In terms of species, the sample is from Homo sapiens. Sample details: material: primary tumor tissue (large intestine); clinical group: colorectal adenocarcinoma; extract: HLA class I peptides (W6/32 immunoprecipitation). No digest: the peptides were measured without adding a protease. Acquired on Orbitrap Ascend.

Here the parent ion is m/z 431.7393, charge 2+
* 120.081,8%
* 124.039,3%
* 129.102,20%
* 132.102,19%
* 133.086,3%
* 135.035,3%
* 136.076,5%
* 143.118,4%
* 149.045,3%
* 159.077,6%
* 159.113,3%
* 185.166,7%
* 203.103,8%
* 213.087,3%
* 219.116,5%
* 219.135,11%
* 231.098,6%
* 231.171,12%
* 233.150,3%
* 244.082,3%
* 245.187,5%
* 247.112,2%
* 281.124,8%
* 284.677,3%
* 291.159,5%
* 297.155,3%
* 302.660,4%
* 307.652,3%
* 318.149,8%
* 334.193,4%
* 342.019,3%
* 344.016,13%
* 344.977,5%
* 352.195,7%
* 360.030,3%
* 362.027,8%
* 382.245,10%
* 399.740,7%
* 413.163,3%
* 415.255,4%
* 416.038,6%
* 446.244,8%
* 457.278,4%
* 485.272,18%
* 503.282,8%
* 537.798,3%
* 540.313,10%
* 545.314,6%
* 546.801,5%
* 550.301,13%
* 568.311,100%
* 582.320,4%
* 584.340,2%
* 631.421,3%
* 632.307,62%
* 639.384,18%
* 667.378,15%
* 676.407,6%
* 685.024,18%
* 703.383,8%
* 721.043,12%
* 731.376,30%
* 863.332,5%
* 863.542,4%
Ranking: {"GEKGIM(+15.99)VL": 0.98}
Chemical formula: C37H67N9O12S
Calculated mass: 861.4630 Da
Intensity explained: 51%
Bonds covered: 4 of 7
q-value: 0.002
Source protein: H/ACA ribonucleoprotein complex subunit 2 (NHP2, Q9NX24)
Protein positions: 74-81
Protein's organism: Homo sapiens
Observed mass: 861.464 Da
Ion assignments:
* 120.081,8% (?)
* 124.039,3% (?)
* 129.102,20% (?)
* 132.102,19% (y(1))
* 133.086,3% (?)
* 135.035,3% (?)
* 136.076,5% (?)
* 143.118,4% (?)
* 149.045,3% (?)
* 159.077,6% (a(2))
* 159.113,3% (?)
* 185.166,7% (?)
* 203.103,8% (?)
* 213.087,3% (?)
* 219.116,5% (?)
* 219.135,11% (?)
* 231.098,6% (?)
* 231.171,12% (y(2))
* 233.150,3% (?)
* 244.082,3% (?)
* 245.187,5% (?)
* 247.112,2% (?)
* 281.124,8% (?)
* 284.677,3% (?)
* 291.159,5% (?)
* 297.155,3% (b(3)-H2O)
* 302.660,4% (?)
* 307.652,3% (b(6)-H2O^2+)
* 318.149,8% (int(GIM(+15.99)))
* 334.193,4% (?)
* 342.019,3% (?)
* 344.016,13% (?)
* 344.977,5% (?)
* 352.195,7% (?)
* 360.030,3% (?)
* 362.027,8% (?)
* 382.245,10% (?)
* 399.740,7% (precursor-CH4SO^2+)
* 413.163,3% (?)
* 415.255,4% (?)
* 416.038,6% (?)
* 446.244,8% (int(KGIM(+15.99)))
* 457.278,4% (a(5))
* 485.272,18% (b(5))
* 503.282,8% (?)
* 537.798,3% (?)
* 540.313,10% (?)
* 545.314,6% (?)
* 546.801,5% (?)
* 550.301,13% (?)
* 568.311,100% (b(6)-CH4SO)
* 582.320,4% (?)
* 584.340,2% (?)
* 631.421,3% (?)
* 632.307,62% (b(6))
* 639.384,18% (?)
* 667.378,15% (b(7)-CH4SO)
* 676.407,6% (y(6))
* 685.024,18% (?)
* 703.383,8% (a(7))
* 721.043,12% (?)
* 731.376,30% (b(7))
* 863.332,5% (?)
* 863.542,4% (?)